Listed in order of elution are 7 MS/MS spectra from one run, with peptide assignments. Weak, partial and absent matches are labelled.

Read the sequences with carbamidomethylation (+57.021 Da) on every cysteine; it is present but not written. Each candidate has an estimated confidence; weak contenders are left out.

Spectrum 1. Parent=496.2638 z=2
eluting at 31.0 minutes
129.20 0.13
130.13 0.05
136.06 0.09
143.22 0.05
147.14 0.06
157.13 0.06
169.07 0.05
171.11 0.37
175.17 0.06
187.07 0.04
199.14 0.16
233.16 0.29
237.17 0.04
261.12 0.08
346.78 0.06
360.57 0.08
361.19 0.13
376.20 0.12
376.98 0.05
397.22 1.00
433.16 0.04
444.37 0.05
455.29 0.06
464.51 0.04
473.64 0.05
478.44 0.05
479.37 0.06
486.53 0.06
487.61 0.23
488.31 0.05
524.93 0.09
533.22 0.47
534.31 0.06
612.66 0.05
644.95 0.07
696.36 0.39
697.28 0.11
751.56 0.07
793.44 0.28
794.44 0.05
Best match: VVPYGDVSR
Chance of being right: 0.85
Modifications: none | Precursor mass error: -0.4 ppm | Share of listed intensity explained: 62% | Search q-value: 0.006 | Neutral mass: 990.513 Da
Marked peaks:
136.06	immonium Y
157.13	y(1)-H2O
171.11	a(2)
175.17	y(1)
199.14	b(2)
361.19	y(3)
397.22	y(7)++
488.31	a(5)
533.22	y(5)
534.31	y(5) 13C
696.36	y(6)
697.28	y(6) 13C
793.44	y(7)
794.44	y(7) 13C

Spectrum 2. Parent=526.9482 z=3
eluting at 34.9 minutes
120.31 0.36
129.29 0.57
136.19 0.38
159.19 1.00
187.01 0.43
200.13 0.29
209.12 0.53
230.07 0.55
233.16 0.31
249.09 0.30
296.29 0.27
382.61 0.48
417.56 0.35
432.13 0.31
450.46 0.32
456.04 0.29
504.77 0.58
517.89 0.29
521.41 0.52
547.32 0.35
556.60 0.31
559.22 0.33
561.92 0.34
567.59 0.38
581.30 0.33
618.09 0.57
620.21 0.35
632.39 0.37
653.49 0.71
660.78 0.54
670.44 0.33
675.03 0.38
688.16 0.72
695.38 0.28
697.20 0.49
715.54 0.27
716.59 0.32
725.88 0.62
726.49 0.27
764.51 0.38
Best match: KDEIAFEKAFPQR
Chance of being right: 0.50
Neutral mass: 1577.823 Da
Marked peaks:
120.31	immonium F
417.56	b(7)++
547.32	y(4)
725.88	y(12)++

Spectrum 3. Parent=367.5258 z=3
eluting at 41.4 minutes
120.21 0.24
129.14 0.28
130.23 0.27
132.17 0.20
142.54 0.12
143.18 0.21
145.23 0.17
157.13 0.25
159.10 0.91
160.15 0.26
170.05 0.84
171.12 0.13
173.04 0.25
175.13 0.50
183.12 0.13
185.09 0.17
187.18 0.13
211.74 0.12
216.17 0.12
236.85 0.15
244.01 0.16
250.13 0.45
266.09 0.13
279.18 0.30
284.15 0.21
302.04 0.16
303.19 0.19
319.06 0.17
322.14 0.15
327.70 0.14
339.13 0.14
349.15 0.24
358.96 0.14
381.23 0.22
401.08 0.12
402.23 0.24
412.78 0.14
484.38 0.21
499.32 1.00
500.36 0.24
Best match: WGDGWPVKR
Chance of being right: 0.85
Modifications: none | Precursor mass error: -0.7 ppm | Share of listed intensity explained: 39% | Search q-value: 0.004 | Neutral mass: 1099.556 Da
Marked peaks:
157.13	y(1)-H2O
159.10	immonium W
175.13	y(1)
244.01	b(2)
250.13	y(4)++
303.19	y(2)
402.23	y(3)
499.32	y(4)
500.36	y(4) 13C

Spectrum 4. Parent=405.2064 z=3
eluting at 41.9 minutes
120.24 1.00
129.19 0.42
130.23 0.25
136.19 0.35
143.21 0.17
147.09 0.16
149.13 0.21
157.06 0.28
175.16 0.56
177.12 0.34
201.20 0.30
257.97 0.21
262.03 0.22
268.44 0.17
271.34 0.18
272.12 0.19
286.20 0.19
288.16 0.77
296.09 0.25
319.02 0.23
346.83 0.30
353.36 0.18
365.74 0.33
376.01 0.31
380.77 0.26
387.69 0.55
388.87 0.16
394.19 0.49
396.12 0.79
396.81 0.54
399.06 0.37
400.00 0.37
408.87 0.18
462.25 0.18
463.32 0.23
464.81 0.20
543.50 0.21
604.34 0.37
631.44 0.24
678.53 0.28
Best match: QERQERPDR
Chance of being right: 0.75
Neutral mass: 1212.597 Da
Marked peaks:
157.06	y(1)-H2O
175.16	y(1)
257.97	b(2)
543.50	y(8)++

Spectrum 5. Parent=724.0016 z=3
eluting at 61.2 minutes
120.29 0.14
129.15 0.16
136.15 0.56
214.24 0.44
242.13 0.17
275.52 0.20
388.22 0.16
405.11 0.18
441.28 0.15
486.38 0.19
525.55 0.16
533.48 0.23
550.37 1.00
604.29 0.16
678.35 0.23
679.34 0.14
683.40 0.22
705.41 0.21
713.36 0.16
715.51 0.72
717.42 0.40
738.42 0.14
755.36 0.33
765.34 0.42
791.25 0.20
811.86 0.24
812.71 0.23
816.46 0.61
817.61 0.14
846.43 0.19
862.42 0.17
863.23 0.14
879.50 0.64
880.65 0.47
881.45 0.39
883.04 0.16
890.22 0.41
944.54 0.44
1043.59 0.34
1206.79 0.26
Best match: unknown
Neutral mass: 2168.983 Da

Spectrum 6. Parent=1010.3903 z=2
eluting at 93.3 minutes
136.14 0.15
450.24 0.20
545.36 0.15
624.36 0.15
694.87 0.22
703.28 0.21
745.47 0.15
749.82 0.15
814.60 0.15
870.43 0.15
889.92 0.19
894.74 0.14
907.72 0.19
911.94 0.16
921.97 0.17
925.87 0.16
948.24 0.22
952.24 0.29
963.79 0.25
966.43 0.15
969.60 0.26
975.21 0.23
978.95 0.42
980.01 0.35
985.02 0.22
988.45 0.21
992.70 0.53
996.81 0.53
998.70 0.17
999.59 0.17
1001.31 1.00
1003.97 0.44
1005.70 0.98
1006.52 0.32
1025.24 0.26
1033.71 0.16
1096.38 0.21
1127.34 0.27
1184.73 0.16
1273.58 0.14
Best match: unassigned
Neutral mass: 2018.766 Da

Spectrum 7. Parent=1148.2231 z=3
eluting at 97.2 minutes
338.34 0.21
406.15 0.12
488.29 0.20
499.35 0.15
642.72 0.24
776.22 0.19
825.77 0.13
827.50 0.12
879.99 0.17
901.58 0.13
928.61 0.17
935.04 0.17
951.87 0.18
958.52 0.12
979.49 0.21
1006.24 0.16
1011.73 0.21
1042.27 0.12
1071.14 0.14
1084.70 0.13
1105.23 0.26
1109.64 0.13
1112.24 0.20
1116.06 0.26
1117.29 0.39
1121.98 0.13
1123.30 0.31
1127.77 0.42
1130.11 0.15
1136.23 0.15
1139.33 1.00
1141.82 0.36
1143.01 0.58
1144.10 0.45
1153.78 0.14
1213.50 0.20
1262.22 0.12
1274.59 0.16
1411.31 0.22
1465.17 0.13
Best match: no confident match
Neutral mass: 3441.647 Da

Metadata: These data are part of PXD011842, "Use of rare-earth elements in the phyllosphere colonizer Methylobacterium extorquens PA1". This sample is of Methylorubrum extorquens PA1 origin. For digestion, trypsin was used. Precursors were fragmented using HCD; instrument: Orbitrap Fusion. The fragment scans are low resolution (about ±0.5 m/z).